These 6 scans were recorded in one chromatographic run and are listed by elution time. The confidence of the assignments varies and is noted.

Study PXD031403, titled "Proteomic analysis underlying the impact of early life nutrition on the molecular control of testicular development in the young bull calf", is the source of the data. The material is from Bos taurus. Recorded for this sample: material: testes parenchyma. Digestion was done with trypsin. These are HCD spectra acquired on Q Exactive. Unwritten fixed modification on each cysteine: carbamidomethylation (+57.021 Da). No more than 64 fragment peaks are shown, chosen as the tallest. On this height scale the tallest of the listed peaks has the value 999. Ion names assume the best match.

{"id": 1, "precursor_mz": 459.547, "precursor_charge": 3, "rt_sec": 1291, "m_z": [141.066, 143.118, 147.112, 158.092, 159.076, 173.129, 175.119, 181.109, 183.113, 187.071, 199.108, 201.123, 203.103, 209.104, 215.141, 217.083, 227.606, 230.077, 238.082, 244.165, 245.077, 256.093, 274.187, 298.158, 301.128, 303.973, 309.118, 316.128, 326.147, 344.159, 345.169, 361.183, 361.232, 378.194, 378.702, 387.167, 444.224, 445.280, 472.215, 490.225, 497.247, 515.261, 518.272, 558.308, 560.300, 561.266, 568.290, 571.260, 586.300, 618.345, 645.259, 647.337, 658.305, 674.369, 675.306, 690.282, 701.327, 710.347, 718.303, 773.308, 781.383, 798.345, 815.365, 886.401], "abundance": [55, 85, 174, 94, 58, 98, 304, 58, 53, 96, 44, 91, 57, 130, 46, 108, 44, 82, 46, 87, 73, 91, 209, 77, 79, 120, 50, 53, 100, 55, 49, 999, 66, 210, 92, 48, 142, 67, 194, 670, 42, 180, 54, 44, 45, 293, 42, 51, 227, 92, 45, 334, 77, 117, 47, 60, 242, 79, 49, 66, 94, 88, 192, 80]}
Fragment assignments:
y1 +R: 175.119
y3 +GE: 361.183
y4 +E: 490.225
y5 +A: 561.266
y6 +N: 675.306
b2++ +KW: 158.092
b3 +E: 444.224
b4 +A: 515.261
b5 +A: 586.300
b6 +D: 701.327
b7 +N: 815.365
b8 +A: 886.401
y3-NH3: 344.159
y4-H2O: 472.215
y7-NH3: 773.308
b2-NH3: 298.158
b4-H2O: 497.247
b5-H2O: 568.290
b7-NH3: 798.345
internal AD-CO: 159.076
internal AD: 187.071
internal DN: 230.077
internal WE: 316.128
internal WEA: 387.167
Putative peptide: KWEAADNAEGER selected as M+1 [99%]
Intensity explained: 55%; Observed mass: 1375.619 Da (M+1 peak); Stretches of unproven order: K1-W2, G10-E11

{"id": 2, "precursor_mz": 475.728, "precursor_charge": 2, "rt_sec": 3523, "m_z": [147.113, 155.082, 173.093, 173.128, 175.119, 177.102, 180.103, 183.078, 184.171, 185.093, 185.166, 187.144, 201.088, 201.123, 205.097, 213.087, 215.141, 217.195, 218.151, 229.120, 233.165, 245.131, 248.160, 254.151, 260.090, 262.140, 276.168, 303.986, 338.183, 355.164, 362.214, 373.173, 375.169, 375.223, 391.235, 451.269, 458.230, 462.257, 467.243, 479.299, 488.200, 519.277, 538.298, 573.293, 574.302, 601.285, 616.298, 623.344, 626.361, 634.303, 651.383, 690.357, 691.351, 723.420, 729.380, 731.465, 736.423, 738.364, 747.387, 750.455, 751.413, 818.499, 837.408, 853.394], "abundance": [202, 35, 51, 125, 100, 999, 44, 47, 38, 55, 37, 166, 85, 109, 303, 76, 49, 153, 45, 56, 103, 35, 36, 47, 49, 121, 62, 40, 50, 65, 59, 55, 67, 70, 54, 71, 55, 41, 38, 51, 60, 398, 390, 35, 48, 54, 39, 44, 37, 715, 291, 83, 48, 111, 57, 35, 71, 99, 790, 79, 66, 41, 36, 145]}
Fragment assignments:
y1 +K: 147.113
y2 +D: 262.140
y3 +L: 375.223
y4 +S: 462.257
y6 +VE: 690.357
b3 +GSD: 260.090
b5 +VE: 488.200
y5-H2O: 573.293
Putative peptide: GSDVESLDK selected as M+1 [35%] or PDAEDYIK [30%]
Observed mass: 949.441 Da (M+1 peak)

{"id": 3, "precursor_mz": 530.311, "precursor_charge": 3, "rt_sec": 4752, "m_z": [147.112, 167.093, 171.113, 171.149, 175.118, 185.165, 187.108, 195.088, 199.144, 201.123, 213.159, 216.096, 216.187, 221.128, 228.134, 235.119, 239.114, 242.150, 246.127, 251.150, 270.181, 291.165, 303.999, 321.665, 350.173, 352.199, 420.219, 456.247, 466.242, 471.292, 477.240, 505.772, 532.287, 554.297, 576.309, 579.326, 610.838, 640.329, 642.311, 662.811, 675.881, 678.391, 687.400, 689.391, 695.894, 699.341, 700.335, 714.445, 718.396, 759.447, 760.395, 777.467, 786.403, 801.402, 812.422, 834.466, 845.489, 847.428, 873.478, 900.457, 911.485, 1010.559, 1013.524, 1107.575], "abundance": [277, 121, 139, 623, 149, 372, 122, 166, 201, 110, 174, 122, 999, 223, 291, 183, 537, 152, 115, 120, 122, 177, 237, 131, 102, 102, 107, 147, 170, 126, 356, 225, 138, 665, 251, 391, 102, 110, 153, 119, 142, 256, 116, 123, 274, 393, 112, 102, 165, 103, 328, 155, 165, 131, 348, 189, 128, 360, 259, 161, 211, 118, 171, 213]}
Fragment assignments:
y1 +R: 175.118
y6: 532.287
y8 +LD: 760.395
y9 +I: 873.478
y10++ +H: 505.772
y11 +P: 1107.575
y11++: 554.297
y12++ +L: 610.838
y14++ +AV: 695.894
b2 +VV: 199.144
b3 +A: 270.181
a2: 171.149
internal PHILD: 576.309
Putative peptide: VVAVLPHILDTGAAGR [99%]
Intensity explained: 26%; Observed mass: 1587.911 Da; Specificity: one end was not made by the enzyme; Stretches of unproven order: L9-D10, T11-G15

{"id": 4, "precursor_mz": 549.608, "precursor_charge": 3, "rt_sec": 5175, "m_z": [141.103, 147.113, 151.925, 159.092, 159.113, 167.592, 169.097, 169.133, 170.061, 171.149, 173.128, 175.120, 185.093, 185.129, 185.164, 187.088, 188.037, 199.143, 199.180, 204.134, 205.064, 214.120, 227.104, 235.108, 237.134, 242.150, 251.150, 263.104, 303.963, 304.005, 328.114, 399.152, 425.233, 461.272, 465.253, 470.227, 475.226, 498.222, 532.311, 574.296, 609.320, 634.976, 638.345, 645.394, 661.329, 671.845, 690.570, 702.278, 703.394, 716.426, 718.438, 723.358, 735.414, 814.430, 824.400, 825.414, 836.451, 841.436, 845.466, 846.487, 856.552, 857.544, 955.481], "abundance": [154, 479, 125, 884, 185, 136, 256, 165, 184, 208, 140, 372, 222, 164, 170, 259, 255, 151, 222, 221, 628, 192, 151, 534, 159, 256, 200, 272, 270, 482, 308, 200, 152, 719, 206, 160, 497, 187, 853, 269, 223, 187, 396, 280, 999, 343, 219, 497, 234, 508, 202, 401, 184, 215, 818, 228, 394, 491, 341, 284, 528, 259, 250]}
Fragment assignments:
y1 +K: 147.113
y2 +G: 204.134
y3++ +L: 159.113
y5 +GS: 461.272
y6 +A: 532.311
y7 +L: 645.394
y8 +A: 716.426
y9 +E: 845.466
y14++: 671.845
b2 +GM(ox): 205.064
b7: 702.278
internal LAG: 242.150
internal PDD: 328.114
internal PDDA: 399.152
internal PDDAV: 498.222
Putative peptide: GM(ox)VPDDAVEALAGSLGK selected as M+1 [99%]
Intensity explained: 30%; Observed mass: 1645.802 Da (M+1 peak); Stretches of unproven order: G1-M2, P4-A7, G13-S14

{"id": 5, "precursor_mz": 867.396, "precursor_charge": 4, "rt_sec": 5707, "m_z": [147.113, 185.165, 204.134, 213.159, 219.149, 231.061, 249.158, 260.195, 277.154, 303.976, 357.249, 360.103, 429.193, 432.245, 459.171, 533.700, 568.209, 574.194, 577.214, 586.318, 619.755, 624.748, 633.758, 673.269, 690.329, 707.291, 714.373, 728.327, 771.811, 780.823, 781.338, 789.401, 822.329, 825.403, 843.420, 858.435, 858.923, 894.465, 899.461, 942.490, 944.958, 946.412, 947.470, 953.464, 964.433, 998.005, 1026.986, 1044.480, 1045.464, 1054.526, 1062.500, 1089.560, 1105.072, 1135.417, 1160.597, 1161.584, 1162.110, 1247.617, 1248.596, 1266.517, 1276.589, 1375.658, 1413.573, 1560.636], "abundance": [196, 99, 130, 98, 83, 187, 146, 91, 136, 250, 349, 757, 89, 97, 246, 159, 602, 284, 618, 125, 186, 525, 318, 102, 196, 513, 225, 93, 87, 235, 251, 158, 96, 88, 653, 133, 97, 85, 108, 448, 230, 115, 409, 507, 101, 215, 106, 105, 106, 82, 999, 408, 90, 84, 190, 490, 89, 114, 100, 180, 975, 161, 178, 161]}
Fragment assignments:
y1 +K: 147.113
y2 +L: 260.195
y3 +P: 357.249
y5 +ND: 586.318
y6 +Q: 714.373
y7 +E: 843.420
y8 +V: 942.490
y9 +F: 1089.560
y10 +A: 1160.597
y11 +S: 1247.617
y18++: 953.464
y19++ +F: 1026.986
b7: 822.329
b9++ +ED: 533.700
b10++ +S: 577.214
b11 +L: 1266.517
b11++: 633.758
b12 +F: 1413.573
b12++: 707.291
b13 +F: 1560.636
b13++: 780.823
y7-H2O: 825.403
y18-NH3++: 944.958
b10-H2O: 1135.417
b10-H2O++: 568.209
b11-H2O++: 624.748
b13-H2O++: 771.811
internal DD: 231.061
Putative peptide: M(ox)HHDDGLEDSLFFPSGTTNTSAFVEQNDPLK selected as M+1 [95%]
Intensity explained: 49%; Observed mass: 3465.555 Da (M+1 peak); Stretches of unproven order: M1-L7, E8-D9, P14-T20, N27-D28

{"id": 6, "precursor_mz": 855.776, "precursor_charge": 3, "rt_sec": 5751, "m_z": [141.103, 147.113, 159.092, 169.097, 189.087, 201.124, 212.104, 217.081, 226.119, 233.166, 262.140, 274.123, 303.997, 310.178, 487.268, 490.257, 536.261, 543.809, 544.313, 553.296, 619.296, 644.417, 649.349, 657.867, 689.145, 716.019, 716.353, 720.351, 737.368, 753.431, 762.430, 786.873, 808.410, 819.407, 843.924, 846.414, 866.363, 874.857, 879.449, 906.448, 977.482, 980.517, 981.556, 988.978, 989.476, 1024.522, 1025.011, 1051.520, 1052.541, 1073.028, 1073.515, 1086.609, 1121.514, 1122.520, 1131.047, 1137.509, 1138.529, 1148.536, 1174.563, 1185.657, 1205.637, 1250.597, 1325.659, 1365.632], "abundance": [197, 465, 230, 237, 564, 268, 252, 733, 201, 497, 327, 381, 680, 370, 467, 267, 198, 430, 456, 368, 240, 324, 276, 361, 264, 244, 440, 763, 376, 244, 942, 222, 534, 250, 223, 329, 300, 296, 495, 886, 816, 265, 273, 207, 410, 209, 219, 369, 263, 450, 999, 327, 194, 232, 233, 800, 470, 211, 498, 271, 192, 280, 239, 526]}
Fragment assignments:
y1 +K: 147.113
y2 +D: 262.140
y3++ +D: 189.087
y4 +L: 490.257
y5 +E: 619.296
y6 +T: 720.351
y7 +V: 819.407
y8 +S: 906.448
y9 +A: 977.482
y10 +C: 1137.509
y11 +L: 1250.597
y12 +D: 1365.632
b7: 762.430
b9++ +PN: 487.268
b10 +L: 1086.609
b10++: 543.809
b12++ +LD: 657.867
b3-NH3: 310.178
b12-NH3++: 649.349
internal PNLLD: 553.296
b10++ iso1: 544.313
Putative peptide: IVNGHLQPNLLDLCASVTELDDK selected as M+1 [98%]
Intensity explained: 41%; Observed mass: 2564.306 Da (M+1 peak); Stretches of unproven order: I1-Q7, P8-N9